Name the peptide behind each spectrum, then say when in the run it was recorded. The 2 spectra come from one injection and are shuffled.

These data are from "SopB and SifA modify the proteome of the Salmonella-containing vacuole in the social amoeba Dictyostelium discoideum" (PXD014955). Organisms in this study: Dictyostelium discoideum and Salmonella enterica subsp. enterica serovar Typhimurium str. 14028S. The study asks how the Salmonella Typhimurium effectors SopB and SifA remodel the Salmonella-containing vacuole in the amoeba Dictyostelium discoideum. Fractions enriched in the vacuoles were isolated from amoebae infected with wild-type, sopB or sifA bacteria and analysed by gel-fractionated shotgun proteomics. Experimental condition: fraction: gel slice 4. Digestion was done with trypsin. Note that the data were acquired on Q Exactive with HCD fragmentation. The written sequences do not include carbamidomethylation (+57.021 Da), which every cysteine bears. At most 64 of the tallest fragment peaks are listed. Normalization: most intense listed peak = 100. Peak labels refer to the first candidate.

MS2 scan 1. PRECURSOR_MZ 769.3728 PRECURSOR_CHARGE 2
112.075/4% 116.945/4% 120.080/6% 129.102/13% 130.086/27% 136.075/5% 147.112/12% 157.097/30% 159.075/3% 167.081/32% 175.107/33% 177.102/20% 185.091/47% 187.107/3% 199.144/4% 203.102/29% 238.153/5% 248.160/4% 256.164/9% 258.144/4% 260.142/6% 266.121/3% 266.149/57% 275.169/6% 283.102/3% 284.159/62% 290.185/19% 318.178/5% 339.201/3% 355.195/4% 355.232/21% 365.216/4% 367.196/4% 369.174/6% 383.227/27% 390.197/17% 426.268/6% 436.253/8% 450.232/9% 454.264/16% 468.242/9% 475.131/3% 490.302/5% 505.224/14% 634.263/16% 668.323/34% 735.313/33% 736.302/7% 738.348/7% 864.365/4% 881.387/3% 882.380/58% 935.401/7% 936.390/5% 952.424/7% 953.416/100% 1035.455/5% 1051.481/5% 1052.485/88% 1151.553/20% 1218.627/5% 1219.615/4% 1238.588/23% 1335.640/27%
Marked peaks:
147.112 → y1
275.169 → y2
390.197 → y3
505.224 → y4
634.263 → y5
735.313 → y6
882.380 → y7
953.416 → y8
1052.485 → y9
1151.553 → y10
1238.588 → y11
1335.640 → y12
668.323 → y12(2+)
203.102 → b2
129.102 → y1-18
130.086 → y1-17
258.144 → y2-17
864.365 → y7-18
935.401 → y8-18
936.390 → y8-17
1035.455 → y9-17
185.091 → b2-18
369.174 → b4-18
468.242 → b5-18
175.107 → a2
187.107 → internal SV
199.144 → internal VV
266.149 → internal PSV-18
284.159 → internal PSV
318.178 → internal VAF
383.227 → internal PSVV
454.264 → internal PSVVA
120.080 → imm(F)
Call: TTPSVVAFTEDN[+0.9840]QK
Conf.: fairly high
Lower-ranked matches: TTPSVVAFTEDNQ[+0.9840]K, very low
RT (min): 12.5

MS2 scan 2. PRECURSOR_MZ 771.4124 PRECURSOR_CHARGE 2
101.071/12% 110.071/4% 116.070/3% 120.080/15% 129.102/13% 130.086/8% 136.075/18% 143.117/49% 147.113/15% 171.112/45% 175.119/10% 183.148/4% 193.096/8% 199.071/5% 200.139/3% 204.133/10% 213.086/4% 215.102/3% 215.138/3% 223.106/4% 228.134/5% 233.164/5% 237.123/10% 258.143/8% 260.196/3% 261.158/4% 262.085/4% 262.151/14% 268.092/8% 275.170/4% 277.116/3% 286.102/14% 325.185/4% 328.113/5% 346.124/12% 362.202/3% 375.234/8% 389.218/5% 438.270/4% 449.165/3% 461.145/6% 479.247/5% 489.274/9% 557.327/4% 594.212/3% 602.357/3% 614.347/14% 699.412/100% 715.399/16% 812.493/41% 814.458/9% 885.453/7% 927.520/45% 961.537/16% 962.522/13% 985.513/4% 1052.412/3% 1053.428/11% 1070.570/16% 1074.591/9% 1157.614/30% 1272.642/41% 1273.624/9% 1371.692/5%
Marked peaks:
175.119 → y1
262.151 → y2
375.234 → y3
489.274 → y4
602.357 → y5
699.412 → y6
812.493 → y7
927.520 → y8
1070.570 → y9
1157.614 → y10
1272.642 → y11
1371.692 → y12
171.112 → b2
143.117 → a2
200.139 → internal LN-28
215.102 → internal VD
228.134 → internal LN
325.185 → internal PLN
328.113 → internal DSE[+14.0157]-18
346.124 → internal DSE[+14.0157]
438.270 → internal LPLN
Call: GIVDSE[+14.0157]DLPLNISR
Conf.: fairly high
Lower-ranked matches: n/a
RT (min): 17.9